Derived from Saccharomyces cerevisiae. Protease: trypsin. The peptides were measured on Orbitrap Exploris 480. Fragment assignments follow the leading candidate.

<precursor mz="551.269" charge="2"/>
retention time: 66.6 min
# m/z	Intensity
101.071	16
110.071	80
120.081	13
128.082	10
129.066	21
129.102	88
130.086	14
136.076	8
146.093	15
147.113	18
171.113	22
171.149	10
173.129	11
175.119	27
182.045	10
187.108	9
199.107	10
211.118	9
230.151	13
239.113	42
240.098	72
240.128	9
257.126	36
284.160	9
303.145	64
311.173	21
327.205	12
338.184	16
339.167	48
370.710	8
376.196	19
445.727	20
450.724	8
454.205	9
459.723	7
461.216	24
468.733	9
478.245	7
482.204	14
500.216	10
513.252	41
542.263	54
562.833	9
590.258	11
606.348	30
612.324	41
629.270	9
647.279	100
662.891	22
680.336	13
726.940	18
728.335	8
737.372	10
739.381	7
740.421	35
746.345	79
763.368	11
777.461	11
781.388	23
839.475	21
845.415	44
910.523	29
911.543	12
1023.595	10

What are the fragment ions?
y2+	303.145
y4+	461.216
y5+	590.258
y6+	647.279
y7+	746.345
y8+	845.415
b2+	257.126
b9++	468.733
y6-H2O+	629.270
y7-H2O+	728.335
b2-H2O+	239.113
b2-NH3+	240.098
b3-H2O+	338.184
b3-NH3+	339.167
b7-H2O+	680.336
b8-H2O+	781.388
b9-H2O++	459.723
a1+	101.071
p-H2O++	542.263
int(QVV)	327.205
imm H	110.071
imm F	120.081

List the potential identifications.
QQVVGEGTHF
Chance of being right: 0.99
Alternative assignments: none close

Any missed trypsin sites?
Zero missed sites.

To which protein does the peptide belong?
Prohibitin-1 (PHB1, P40961), residues 49 to 58.